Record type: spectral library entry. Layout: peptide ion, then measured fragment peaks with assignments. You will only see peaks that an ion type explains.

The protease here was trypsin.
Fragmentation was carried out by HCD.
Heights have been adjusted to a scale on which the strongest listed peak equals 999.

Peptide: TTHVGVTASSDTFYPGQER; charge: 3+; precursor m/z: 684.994
* 110.071:85 = imm. H
* 120.081:362 = imm. F
* 136.076:334 = imm. Y
* 145.097:24 = int(TA-CO)
* 173.092:24 = int(TA)
* 175.119:100 = y1
* 217.082:30 = int(DT)
* 221.129:34 = int(TF-CO)
* 249.124:23 = int(TF)
* 293.651:292 = y5²⁺
* 304.162:23 = y2
* 340.162:91 = b3
* 375.181:41 = y6²⁺
* 412.183:26 = int(PGQE)
* 439.230:68 = b4
* 489.242:125 = y4
* 496.252:37 = b5
* 528.756:25 = b11²⁺
* 569.268:72 = y5-NH3
* 577.310:26 = b6-H2O
* 579.276:39 = b12²⁺
* 586.295:999 = y5
* 595.320:100 = b6
* 678.357:45 = b7-H2O
* 696.367:50 = b7
* 749.355:350 = y6
* 767.405:62 = b8
* 836.424:37 = b9-H2O
* 854.439:39 = b9
* 896.426:181 = y7
* 997.475:66 = y8
* 1056.499:65 = b11
* 1112.507:32 = y9
* 1139.534:97 = b12-H2O
* 1157.549:64 = b12
* 1286.602:31 = b13-H2O
* 1304.611:36 = b13
Confidence: firm, 99%